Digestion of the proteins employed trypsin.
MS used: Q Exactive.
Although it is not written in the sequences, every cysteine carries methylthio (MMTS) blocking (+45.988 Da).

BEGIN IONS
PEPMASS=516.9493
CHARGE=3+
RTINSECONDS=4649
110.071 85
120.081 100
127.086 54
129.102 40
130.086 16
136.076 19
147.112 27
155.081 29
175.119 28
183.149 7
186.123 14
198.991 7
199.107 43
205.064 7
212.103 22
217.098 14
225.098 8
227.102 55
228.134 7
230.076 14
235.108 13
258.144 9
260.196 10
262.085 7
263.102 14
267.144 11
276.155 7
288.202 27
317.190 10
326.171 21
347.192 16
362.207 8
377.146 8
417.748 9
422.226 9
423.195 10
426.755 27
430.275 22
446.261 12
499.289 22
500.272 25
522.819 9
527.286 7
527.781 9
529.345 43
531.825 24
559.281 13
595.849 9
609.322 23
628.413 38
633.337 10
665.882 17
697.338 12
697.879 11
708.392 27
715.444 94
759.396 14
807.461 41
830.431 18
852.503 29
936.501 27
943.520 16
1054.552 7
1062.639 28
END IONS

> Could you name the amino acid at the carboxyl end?
R (arginine).

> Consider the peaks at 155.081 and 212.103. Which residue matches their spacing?
The separation is 57.022, consistent with glycine (G) at residue mass 57.021.

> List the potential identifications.
GPGM[+15.9949]GAPLHSVVIAAR (99%)

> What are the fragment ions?
175.12 (y1+), 317.19 (y3+), 430.28 (y4+), 529.35 (y5+), 628.41 (y6+), 715.44 (y7+), 852.50 (y8+), 426.76 (y8++), 1062.64 (y10+), 531.83 (y10++), 595.85 (y12++), 697.88 (y14++), 155.08 (b2+), 212.10 (b3+), 697.34 (b8+), 417.75 (y8-H2O++), 522.82 (y10-H2O++), 665.88 (y14-CH4SO++), 423.20 (b6-CH4SO+), 633.34 (b8-CH4SO+), 127.09 (a2+), 205.06 (int GM[+15.9949]), 225.10 (int HS), 262.09 (int GM[+15.9949]G), 110.07 (H immonium)

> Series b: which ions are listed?
b2, b3 and b8.

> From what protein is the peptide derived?
tRNA N6-adenosine threonylcarbamoyltransferase (KAE1, P36132), residues 111 to 126.

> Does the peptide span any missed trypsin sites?
No, none.

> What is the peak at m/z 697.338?
That's b8+ at m/z 697.338, in other words the first 8 residues (GPGMGAPL), charge 1+.